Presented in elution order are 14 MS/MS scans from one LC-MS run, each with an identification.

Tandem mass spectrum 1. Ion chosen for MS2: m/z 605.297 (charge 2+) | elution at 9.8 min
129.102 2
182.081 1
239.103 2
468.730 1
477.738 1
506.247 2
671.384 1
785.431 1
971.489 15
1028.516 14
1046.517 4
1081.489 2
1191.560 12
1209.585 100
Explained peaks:
182.081	y(1) +Y
239.103	y(2) +G
1081.489	y(9)
671.384	b(5)
785.431	b(6) +N
971.489	b(8) +GE
1028.516	b(9) +G
477.738	b(8)-NH3²⁺
506.247	b(9)-NH3²⁺
1209.585	prec
Suggested sequence: KKREENGEGY
Certainty: 0.99

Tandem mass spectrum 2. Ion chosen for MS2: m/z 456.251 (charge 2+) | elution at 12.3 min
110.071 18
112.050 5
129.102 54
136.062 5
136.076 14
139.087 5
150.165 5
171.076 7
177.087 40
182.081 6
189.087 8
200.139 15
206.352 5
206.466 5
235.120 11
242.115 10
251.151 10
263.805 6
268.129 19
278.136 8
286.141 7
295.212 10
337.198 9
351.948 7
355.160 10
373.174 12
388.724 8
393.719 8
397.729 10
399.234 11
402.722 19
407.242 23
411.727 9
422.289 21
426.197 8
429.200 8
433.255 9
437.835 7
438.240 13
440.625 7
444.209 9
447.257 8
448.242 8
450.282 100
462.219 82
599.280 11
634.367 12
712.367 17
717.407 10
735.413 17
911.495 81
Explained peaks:
177.087	y(2) +SA
278.136	y(3) +T
462.219	y(5) +PS
599.280	y(6) +H
712.367	y(7) +I
200.139	b(2) +AK
450.282	b(4) +IH
634.367	b(6) +PS
735.413	b(7) +T
411.727	b(8)²⁺ +S
444.209	y(5)-H2O
295.212	b(3)-H2O
433.255	b(4)-NH3
717.407	b(7)-H2O
402.722	b(8)-H2O²⁺
422.289	a(4)
911.495	prec
171.076	int(ST-H2O)
189.087	int(ST)
235.120	int(HP)
251.151	int(IH)
268.129	int(PST-H2O)
286.141	int(PST)
373.174	int(PSTS)
110.071	immonium H
Suggested sequence: AKIHPSTSA
Certainty: 0.99

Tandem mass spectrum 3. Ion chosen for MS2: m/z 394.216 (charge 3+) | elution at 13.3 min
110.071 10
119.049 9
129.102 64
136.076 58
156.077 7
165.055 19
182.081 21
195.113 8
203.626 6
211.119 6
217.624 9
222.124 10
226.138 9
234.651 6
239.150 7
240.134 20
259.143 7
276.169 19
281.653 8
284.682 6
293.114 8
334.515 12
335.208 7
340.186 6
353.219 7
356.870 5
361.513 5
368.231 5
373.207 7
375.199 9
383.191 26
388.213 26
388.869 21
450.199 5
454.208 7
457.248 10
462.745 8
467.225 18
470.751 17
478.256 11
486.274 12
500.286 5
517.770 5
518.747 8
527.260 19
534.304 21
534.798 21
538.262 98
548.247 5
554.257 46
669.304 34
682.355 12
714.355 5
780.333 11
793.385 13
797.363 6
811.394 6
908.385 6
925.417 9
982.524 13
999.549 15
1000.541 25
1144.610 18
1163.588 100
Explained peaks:
182.081	y(1) +Y
467.225	y(3) +RE
554.257	y(4) +S
682.355	y(5) +K
811.394	y(6) +E
462.745	y(7)²⁺ +L
999.549	b(8)
500.286	b(8)²⁺
293.114	y(2)-H2O
450.199	y(3)-NH3
793.385	y(6)-H2O
239.150	b(2)-H2O
240.134	b(2)-NH3
353.219	b(3)-NH3
982.524	b(8)-NH3
388.213	prec-H2O³⁺
136.076	immonium Y
Suggested sequence: QKLEKSREY
Certainty: 0.99

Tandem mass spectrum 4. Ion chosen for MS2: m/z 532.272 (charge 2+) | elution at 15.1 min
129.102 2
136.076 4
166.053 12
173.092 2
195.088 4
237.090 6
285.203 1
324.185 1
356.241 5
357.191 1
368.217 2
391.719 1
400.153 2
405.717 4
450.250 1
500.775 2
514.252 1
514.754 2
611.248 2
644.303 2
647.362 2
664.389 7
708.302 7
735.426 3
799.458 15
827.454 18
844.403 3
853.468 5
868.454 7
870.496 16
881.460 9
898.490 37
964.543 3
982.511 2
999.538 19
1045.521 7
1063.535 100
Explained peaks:
166.053	y(1) +M[Oxidation]
237.090	y(2) +A
400.153	y(3) +Y
611.248	y(5) +PN
708.302	y(6) +P
285.203	b(2) +RK
356.241	b(3) +A
664.389	b(6) +PPN
827.454	b(7) +Y
898.490	b(8) +A
173.092	y(2)-CH4SO
644.303	y(6)-CH4SO
647.362	b(6)-NH3
324.185	b(6)-NH3²⁺
405.717	b(7)-NH3²⁺
881.460	b(8)-NH3
799.458	a(7)
870.496	a(8)
1063.535	prec
136.076	immonium Y
Suggested sequence: RKAPPNYAM[Oxidation]
Certainty: 0.99

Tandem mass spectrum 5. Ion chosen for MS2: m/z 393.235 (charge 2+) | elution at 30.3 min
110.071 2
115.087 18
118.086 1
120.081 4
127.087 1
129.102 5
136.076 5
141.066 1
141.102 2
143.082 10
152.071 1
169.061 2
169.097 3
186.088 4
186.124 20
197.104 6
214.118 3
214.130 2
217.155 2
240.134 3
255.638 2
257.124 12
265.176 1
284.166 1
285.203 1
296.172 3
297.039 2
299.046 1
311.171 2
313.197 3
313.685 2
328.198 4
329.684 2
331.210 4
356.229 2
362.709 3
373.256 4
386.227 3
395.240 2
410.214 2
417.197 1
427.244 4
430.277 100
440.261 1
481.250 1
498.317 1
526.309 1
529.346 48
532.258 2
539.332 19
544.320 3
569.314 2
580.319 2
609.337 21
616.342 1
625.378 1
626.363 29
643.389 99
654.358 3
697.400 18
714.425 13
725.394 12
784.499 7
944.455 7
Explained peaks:
118.086	y(1) +V
217.155	y(2) +V
373.256	y(3) +R
430.277	y(4) +G
529.346	y(5) +V
265.176	y(5)²⁺
643.389	y(6) +N
714.425	y(7) +A
143.082	b(2) +AA
257.124	b(3) +N
569.314	b(6) +VGR
356.229	y(3)-NH3
626.363	y(6)-NH3
313.685	y(6)-NH3²⁺
697.400	y(7)-NH3
115.087	a(2)
186.088	int(AN)
186.124	int(NV-CO)
214.118	int(NV)
214.130	int(GR)
313.197	int(VGR)
427.244	int(NVGR)
Suggested sequence: AANVGRVV
Certainty: 0.99

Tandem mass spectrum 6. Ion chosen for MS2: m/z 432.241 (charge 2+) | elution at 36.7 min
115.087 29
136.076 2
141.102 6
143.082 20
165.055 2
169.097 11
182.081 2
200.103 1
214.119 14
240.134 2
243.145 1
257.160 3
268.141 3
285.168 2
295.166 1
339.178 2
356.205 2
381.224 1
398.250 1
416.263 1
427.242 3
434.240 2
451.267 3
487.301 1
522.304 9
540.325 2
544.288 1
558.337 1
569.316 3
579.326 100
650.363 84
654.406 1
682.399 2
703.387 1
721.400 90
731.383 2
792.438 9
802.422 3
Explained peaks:
182.081	y(1) +Y
451.267	y(3) +IR
579.326	y(4) +Q
650.363	y(5) +A
721.400	y(6) +A
792.438	y(7) +A
143.082	b(2) +AA
214.119	b(3) +A
682.399	b(7)
434.240	y(3)-NH3
115.087	a(2)
654.406	a(7)
200.103	int(AQ)
398.250	int(QIR)
136.076	immonium Y
Suggested sequence: AAAAQIRY
Certainty: 0.85
Runners-up: AAAAQRIY, probability 0.10
Two adjacent residues could be the other way round.

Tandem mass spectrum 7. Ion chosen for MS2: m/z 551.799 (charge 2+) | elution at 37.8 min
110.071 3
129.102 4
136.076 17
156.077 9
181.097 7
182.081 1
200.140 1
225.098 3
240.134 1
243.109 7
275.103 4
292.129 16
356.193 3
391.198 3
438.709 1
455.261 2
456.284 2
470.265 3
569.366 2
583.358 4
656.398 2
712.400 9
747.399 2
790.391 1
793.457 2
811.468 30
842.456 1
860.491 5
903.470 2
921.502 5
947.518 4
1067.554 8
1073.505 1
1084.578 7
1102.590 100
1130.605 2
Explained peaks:
156.077	y(1) +H
243.109	y(2) +S
356.193	y(3) +I
455.261	y(4) +V
583.358	y(5) +K
712.400	y(6) +E
811.468	y(7) +V
470.265	y(8)²⁺ +Q
292.129	b(2) +YQ
391.198	b(3) +V
747.399	b(6) +EKV
860.491	b(7) +I
947.518	b(8) +S
225.098	y(2)-H2O
793.457	y(7)-H2O
275.103	b(2)-NH3
1102.590	prec
456.284	int(VEKV)
110.071	immonium H
136.076	immonium Y
Suggested sequence: YQVEKVISH
Certainty: 0.99

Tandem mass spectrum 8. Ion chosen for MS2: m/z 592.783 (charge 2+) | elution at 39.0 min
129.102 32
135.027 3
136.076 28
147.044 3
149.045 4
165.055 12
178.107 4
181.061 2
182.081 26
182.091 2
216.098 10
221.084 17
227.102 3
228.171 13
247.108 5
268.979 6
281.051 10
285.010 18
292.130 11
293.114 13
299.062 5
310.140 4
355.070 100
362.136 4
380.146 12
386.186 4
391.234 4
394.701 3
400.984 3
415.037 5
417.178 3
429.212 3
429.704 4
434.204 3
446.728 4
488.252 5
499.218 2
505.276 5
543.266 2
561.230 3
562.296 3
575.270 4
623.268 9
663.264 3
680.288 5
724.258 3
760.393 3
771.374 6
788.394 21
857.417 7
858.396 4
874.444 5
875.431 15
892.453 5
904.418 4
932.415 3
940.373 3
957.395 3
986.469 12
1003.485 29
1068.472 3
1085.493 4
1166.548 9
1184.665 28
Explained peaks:
182.081	y(1) +Y
310.140	y(2) +Q
623.268	y(5) +PES
680.288	y(6) +G
957.395	y(8) +YN
1085.493	y(9) +K
228.171	b(2) +VK
391.234	b(3) +Y
505.276	b(4) +N
562.296	b(5) +G
788.394	b(7) +PE
394.701	b(7)²⁺
875.431	b(8) +S
1003.485	b(9) +Q
292.130	y(2)-H2O
293.114	y(2)-NH3
380.146	y(3)-NH3
663.264	y(6)-NH3
940.373	y(8)-NH3
1068.472	y(9)-NH3
488.252	b(4)-NH3
771.374	b(7)-NH3
386.186	b(7)-NH3²⁺
857.417	b(8)-H2O
858.396	b(8)-NH3
429.212	b(8)-H2O²⁺
429.704	b(8)-NH3²⁺
216.098	int(SQ)
227.102	int(PE)
136.076	immonium Y
Suggested sequence: VKYNGPESQY
Certainty: 0.99

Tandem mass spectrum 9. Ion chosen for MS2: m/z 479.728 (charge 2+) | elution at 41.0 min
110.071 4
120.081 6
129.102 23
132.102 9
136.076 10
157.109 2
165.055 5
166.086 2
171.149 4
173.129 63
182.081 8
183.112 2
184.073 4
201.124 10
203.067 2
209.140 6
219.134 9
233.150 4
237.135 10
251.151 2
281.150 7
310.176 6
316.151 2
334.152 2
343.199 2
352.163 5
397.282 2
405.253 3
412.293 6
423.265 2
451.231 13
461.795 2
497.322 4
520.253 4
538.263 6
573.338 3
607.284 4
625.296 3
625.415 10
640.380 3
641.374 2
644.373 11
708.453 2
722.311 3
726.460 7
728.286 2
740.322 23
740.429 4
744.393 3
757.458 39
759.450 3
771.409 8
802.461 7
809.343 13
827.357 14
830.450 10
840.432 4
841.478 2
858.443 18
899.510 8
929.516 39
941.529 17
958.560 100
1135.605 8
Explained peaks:
132.102	y(1) +L
219.134	y(2) +S
237.135	b(2) +HV
352.163	b(3) +D
451.231	b(4) +V
538.263	b(5) +S
625.296	b(6) +S
740.322	b(7) +D
827.357	b(8) +S
201.124	y(2)-H2O
316.151	y(3)-H2O
334.152	b(3)-H2O
520.253	b(5)-H2O
809.343	b(8)-H2O
209.140	a(2)
110.071	immonium H
Suggested sequence: HVDVSSDSL
Certainty: 0.99

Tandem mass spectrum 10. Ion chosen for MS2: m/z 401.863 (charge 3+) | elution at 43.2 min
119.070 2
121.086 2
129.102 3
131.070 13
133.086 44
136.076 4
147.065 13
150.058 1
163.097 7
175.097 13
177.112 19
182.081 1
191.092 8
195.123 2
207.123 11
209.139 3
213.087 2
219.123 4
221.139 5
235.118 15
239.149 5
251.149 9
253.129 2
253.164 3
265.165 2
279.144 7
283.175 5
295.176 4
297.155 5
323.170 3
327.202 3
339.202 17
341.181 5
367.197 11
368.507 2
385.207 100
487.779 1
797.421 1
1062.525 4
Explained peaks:
150.058	y(1) +M
129.102	b(2)²⁺ +KK
797.421	b(6)
136.076	immonium Y
Suggested sequence: KKYFETEQM
Certainty: 0.90

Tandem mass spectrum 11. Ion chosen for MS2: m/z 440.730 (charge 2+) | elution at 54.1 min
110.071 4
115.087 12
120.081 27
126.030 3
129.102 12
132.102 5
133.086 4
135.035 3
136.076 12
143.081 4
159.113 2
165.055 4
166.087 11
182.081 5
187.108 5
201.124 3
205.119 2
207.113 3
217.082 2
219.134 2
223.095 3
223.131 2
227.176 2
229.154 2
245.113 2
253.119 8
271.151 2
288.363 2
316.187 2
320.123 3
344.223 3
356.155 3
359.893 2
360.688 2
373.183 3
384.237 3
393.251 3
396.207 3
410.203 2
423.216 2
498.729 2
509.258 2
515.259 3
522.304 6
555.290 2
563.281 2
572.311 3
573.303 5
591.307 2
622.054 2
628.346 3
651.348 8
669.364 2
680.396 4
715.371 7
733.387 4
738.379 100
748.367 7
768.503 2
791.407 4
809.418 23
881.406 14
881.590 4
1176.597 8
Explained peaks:
166.087	y(1) +F
253.119	y(2) +S
522.304	y(4) +RL
651.348	y(5) +E
738.379	y(6) +S
809.418	y(7) +A
143.081	b(2) +AA
515.259	b(5) +SER
628.346	b(6) +L
715.371	b(7) +S
360.688	y(6)-H2O²⁺
791.407	y(7)-H2O
396.207	y(7)-H2O²⁺
115.087	a(2)
201.124	int(LS)
217.082	int(SE)
373.183	int(SER)
120.081	immonium F
Suggested sequence: AASERLSF
Certainty: 0.99

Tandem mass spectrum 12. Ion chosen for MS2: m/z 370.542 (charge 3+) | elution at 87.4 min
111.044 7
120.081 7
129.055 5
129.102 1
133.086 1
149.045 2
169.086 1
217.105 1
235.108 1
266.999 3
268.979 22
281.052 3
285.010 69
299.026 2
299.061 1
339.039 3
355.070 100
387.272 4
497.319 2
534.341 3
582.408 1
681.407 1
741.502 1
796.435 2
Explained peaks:
387.272	y(3) +RVL
534.341	y(4) +F
681.407	y(5) +F
796.435	y(6) +D
120.081	immonium F
Suggested sequence: NAKDFFRVL
Certainty: 0.90

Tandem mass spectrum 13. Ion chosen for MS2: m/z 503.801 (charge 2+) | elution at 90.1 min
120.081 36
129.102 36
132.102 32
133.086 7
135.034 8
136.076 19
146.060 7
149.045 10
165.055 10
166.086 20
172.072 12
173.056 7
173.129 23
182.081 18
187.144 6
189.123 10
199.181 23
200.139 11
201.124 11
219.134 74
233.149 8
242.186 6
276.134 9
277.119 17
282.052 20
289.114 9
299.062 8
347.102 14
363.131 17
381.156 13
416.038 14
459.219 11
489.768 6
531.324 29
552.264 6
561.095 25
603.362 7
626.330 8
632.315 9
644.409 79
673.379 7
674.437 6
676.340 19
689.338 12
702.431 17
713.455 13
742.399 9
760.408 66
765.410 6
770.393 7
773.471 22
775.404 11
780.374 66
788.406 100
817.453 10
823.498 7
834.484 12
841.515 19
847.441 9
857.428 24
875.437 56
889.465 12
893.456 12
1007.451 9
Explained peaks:
166.086	y(1) +F
765.410	y(7)
242.186	b(2) +LK
713.455	b(7)
841.515	b(8) +Q
276.134	y(2)-H2O
277.119	y(2)-NH3
823.498	b(8)-H2O
120.081	immonium F
Suggested sequence: LKLGSLTQF
Certainty: 0.90

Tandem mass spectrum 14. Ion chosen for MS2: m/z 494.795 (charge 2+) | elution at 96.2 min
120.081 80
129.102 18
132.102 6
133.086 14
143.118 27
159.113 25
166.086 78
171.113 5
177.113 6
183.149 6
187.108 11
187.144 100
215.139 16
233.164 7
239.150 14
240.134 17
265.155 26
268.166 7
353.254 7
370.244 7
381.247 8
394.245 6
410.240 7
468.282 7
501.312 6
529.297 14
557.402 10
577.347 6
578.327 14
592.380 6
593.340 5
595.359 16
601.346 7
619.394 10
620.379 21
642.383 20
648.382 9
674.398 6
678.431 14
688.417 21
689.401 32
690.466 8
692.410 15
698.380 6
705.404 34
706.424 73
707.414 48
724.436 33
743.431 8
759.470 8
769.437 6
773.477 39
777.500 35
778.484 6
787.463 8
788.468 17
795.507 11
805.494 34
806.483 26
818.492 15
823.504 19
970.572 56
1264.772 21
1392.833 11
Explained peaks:
166.086	y(1) +F
265.155	y(2) +V
370.244	b(3) +QKL
724.436	b(7)
823.504	b(8) +V
239.150	b(2)-H2O
240.134	b(2)-NH3
410.240	b(4)-NH3
619.394	b(6)-H2O
620.379	b(6)-NH3
706.424	b(7)-H2O
707.414	b(7)-NH3
805.494	b(8)-H2O
806.483	b(8)-NH3
795.507	a(8)
268.166	int(LGP)
381.247	int(LGPL)
120.081	immonium F
Suggested sequence: QKLGPLSVF
Certainty: 0.90

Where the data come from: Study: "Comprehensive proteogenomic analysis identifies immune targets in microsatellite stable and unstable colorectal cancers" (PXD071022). In terms of species, the sample is from Homo sapiens. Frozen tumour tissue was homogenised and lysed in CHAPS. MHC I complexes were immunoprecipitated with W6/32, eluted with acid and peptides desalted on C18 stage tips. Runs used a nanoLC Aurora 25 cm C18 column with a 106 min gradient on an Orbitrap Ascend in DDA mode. Protease digestion: not performed. Instrument used: Orbitrap Ascend.